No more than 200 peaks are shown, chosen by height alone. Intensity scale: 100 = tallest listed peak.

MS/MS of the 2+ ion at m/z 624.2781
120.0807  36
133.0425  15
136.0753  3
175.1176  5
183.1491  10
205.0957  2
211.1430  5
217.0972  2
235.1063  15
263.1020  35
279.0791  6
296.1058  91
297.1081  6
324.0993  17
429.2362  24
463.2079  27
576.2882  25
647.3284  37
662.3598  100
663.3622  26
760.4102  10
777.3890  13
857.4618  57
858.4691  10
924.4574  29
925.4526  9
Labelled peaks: 175.1176 y1 +R, 662.3598 y5, 777.3890 y6 +D, 924.4574 y7 +F, 324.0993 b2 +C(+57.02)Y, 133.0425 a1, 296.1058 a2, 120.0807 immonium F, 136.0753 immonium Y, 297.1081 a2 iso1, 663.3622 y5 iso1, 925.4526 y7 iso1
Rank 1: C(+57.02)YFDPNLYR [0.99]
Modified residues: carbamidomethylation on C1; Formula: C57H78N14O16S; Monoisotopic mass: 1246.5441 Da; Error: -2.0 ppm; Bond coverage: 4 of 8; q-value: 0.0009; Protein's organism: Pseudomonas putida
Probable second peptide in the scan: FDEPLALAC(+57.02)GR (2+, m/z 624.80): 263.1020 b2, 463.2079 y4, 576.2882 y5, 647.3284 y6, 760.4102 y7, 857.4618 y8

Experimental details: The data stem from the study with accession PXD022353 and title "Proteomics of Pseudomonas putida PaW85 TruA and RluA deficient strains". This sample is of Pseudomonas putida KT2440 origin. Sample conditions: strain: PaW85 (KT2440 isogenic); material: whole cells; genotype: wild type; medium: M9 glucose + casamino acids; time: mid-log phase. Proteins were cut into peptides with trypsin. MS instrument: LTQ Orbitrap XL.